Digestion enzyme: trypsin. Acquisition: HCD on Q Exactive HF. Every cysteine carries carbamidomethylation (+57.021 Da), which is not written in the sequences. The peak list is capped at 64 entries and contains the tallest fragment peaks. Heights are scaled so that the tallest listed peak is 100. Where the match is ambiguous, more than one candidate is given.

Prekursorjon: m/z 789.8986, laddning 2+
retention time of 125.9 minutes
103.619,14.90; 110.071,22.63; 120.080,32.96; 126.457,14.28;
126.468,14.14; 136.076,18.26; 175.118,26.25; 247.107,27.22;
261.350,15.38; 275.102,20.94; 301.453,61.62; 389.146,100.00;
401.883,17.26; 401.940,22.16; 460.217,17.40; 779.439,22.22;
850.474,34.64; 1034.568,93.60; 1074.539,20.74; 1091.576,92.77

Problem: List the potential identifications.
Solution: (pyro)-QYNVGPSASQYLLR - 99%

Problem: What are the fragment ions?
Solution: y1 = 175.118, y6 = 779.439, y7 = 850.474, y9 = 1034.568, y10 = 1091.576, b2 = 275.102, b3 = 389.146, a2 = 247.107, immonium Y = 136.076